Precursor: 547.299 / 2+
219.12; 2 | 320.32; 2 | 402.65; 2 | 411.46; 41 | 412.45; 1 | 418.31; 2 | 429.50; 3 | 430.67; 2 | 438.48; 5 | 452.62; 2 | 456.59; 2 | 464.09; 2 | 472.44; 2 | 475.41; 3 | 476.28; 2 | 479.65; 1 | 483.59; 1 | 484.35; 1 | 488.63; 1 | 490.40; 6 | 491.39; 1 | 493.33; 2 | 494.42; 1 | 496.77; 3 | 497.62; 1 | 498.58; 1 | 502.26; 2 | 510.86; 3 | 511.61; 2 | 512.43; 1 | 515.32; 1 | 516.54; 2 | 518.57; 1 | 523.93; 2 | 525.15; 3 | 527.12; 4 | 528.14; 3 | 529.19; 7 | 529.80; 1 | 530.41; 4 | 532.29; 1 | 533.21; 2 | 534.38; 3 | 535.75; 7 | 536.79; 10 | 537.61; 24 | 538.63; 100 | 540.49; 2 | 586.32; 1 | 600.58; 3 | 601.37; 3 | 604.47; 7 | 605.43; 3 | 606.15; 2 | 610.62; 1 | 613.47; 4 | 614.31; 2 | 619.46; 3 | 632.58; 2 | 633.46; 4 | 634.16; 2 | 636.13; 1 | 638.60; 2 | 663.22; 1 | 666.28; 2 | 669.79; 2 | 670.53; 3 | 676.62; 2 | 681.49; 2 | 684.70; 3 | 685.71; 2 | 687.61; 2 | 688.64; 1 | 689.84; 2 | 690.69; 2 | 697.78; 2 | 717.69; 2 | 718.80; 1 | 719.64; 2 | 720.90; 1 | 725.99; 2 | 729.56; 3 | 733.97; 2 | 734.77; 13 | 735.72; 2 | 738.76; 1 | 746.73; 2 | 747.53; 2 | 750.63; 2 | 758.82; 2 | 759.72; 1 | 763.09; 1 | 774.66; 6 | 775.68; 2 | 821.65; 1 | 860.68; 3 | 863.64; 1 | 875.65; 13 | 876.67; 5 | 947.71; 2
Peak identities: 475.41 [y5], 604.47 [y6], 717.69 [y7], 774.66 [y8], 875.65 [y9], 320.32 [b3], 490.40 [b5], 619.46 [b6], 860.68 [b9], 472.44 [b5-18], 601.37 [b6-18], 729.56 [b8-18], 538.63 [precursor-18^2], 491.39 [b5 M+1], 605.43 [y6 M+1], 718.80 [y7 M+1], 775.68 [y8 M+1], 876.67 [y9 M+1]
First choice: AFTGLEGAISK - 0.99
PTMs: none | Calculated mass: 1092.5815 Da | Bonds covered: 6 of 10 | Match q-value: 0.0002 | Stretches of unproven order: A1-F2, G7-I9, S10-K11

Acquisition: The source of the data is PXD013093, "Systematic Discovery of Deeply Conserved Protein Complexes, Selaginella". The sample originates from Selaginella moellendorffii. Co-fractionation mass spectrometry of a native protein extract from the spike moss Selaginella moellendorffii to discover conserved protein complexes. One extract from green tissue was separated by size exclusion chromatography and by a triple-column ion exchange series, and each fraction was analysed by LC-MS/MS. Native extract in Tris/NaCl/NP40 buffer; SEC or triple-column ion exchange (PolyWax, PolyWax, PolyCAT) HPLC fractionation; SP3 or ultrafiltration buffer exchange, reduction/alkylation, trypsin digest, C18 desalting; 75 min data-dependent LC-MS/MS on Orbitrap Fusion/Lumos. Recorded for this sample: run type: fraction series; material: green tissue; extract: native protein extract, size exclusion chromatography; fraction: SEC fraction 23. The proteins underwent trypsin digestion. The peptides were measured on Orbitrap Fusion Lumos. The fragment scans are low resolution (about ±0.5 m/z).